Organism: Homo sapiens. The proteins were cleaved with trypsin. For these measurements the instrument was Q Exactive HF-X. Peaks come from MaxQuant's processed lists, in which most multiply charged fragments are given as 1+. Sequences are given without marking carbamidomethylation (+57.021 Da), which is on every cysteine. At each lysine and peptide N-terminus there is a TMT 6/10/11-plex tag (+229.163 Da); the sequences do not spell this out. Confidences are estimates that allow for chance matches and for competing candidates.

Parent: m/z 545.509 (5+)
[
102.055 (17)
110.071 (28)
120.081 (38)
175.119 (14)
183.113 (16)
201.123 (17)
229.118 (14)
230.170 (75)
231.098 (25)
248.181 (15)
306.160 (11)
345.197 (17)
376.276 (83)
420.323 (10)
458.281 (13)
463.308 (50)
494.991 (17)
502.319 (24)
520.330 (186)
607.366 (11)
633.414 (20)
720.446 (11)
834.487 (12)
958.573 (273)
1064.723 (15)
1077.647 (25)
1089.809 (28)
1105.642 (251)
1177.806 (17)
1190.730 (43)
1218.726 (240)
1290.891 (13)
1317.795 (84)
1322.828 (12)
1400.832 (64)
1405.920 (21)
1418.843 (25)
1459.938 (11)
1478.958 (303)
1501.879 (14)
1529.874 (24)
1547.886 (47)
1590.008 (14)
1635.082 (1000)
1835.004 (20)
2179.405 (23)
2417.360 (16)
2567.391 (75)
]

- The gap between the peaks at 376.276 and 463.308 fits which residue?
  The gap amounts to 87.032; the matching residue is serine (S) at residue mass 87.032.

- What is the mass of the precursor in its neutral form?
  The neutral mass is 2722.509 Da, from (m/z − 1.00728) × 5.

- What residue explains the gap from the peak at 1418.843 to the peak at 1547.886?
  Delta = 129.043; match: glutamate (E) (residue mass 129.043).

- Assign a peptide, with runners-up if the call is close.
  QKGADFLVTEVENGGSLGSK
How sure: very high

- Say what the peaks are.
  b5	958.57
b6	1105.64
b7	1218.73
y3	520.33
b8	1317.80
y1	376.28
tag ion	230.17
b9-H2O	1400.83
y2	463.31
b10	1547.89
a7	1190.73
Imm-F	120.08
a6	1077.65
b9	1418.84
internal-TE	231.10
y3-H2O	502.32
b10-H2O	1529.87
y4	633.41
Imm-E	102.06
internal-VT	201.12
internal-VT-H2O	183.11
internal-EV	229.12
y7	834.49
y5	720.45